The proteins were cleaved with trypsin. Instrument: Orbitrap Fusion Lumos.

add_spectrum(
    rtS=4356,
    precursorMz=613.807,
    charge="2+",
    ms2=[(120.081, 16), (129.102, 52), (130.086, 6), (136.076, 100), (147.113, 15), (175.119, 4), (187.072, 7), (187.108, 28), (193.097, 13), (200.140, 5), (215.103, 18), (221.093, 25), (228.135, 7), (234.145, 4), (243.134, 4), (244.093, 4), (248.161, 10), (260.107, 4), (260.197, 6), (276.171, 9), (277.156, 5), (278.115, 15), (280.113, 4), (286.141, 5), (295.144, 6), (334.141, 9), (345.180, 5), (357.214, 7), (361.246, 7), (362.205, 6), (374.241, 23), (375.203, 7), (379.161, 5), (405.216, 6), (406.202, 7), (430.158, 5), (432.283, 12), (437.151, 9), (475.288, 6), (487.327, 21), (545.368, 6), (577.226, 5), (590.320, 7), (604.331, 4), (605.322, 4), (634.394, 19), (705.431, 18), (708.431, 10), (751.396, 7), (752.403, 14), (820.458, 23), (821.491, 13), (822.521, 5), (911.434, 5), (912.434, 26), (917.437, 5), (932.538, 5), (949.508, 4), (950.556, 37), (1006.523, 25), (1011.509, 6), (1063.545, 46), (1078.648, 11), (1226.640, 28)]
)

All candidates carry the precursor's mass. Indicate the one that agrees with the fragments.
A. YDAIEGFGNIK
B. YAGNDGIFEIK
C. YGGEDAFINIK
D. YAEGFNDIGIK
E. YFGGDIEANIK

C, i.e. YGGEDAFINIK. In terms of matched b and y ions, the counts are 4 for A, 3 for B, 12 for C, 3 for D and 4 for E.

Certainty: almost certain, 99%
Peak annotations: 147.113 -> y1, 260.197 -> y2, 374.241 -> y3, 487.327 -> y4, 634.394 -> y5, 705.431 -> y6, 820.458 -> y7, 949.508 -> y8, 1006.523 -> y9, 1063.545 -> y10, 221.093 -> b2, 278.115 -> b3, 129.102 -> y1-H2O, 130.086 -> y1-NH3, 357.214 -> y3-NH3, 260.107 -> b3-H2O, 193.097 -> a2, 187.072 -> int GE, 200.140 -> int IN-CO, 228.135 -> int IN, 244.093 -> int GGE, 334.141 -> int DAF, 375.203 -> int FIN, 120.081 -> imm F, 136.076 -> imm Y